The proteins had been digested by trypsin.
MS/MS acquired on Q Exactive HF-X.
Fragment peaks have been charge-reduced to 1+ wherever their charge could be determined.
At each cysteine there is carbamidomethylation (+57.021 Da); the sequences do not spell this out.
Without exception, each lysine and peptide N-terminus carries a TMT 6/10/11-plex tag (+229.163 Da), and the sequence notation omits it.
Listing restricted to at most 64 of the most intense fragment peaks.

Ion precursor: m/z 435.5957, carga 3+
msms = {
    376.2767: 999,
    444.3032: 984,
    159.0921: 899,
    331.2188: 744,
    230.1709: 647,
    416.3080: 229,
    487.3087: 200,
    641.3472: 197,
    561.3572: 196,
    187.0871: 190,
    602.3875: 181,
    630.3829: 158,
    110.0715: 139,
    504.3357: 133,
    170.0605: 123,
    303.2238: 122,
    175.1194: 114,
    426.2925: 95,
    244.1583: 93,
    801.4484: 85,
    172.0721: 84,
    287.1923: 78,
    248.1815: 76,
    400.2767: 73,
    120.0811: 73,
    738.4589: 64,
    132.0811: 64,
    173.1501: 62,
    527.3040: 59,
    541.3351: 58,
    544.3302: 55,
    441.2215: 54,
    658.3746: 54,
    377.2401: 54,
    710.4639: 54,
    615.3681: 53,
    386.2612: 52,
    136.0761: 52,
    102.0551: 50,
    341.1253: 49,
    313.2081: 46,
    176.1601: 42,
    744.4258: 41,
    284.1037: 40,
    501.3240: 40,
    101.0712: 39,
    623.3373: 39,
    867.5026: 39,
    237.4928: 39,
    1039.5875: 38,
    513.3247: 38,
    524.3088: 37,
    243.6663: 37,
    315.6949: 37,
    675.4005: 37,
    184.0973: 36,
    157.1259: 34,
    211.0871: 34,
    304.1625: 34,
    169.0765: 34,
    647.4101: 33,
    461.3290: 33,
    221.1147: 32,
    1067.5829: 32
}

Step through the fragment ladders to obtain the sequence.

Converting the precursor at m/z 435.5957 (3+) to neutral mass gives 1303.765 Da.

y series, C-terminal residue first, counted from water plus a proton (19.018):
y1 376.2767: +357.2589 = K(+229.16)
y2 504.3357: +128.0590 = Q
y3 561.3572: +57.0215 = G
y4 675.4005: +114.0433 = N
MH+ - last y ion: 629.37 = a stretch that the mass alone does not identify

b fragments, read from the N-terminus, starting with one proton (1.007):
b1 331.2188: +330.2115 = T with the terminal +229.16
b2 444.3032: +113.0844 = L/I
b3 630.3829: +186.0797 = W
b4 744.4258: +114.0429 = N
b5 801.4484: +57.0226 = G
Mass difference, last b ion to MH+ minus H2O: 485.31 = a gap (could be K(+229.16) + Q, in either order)

Answer: the peptide is TLWNGQK, with calculated mass 1303.765 Da. These steps cannot tell L from I.

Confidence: confident
Assigned peaks: imm. Q = 101.0712, imm. W = 159.0921, NG internal = 172.0721, tag ion = 230.1709, y2-NH3^2 = 244.1583, a1 = 303.2238, b1 = 331.2188, y1 = 376.2767, a2 = 416.3080, b2-H2O = 426.2925, b2 = 444.3032, y2-NH3 = 487.3087, y2 = 504.3357, y3-NH3 = 544.3302, y3 = 561.3572, a3 = 602.3875, b3 = 630.3829, y4-NH3 = 658.3746, y4 = 675.4005, b4 = 744.4258, b5 = 801.4484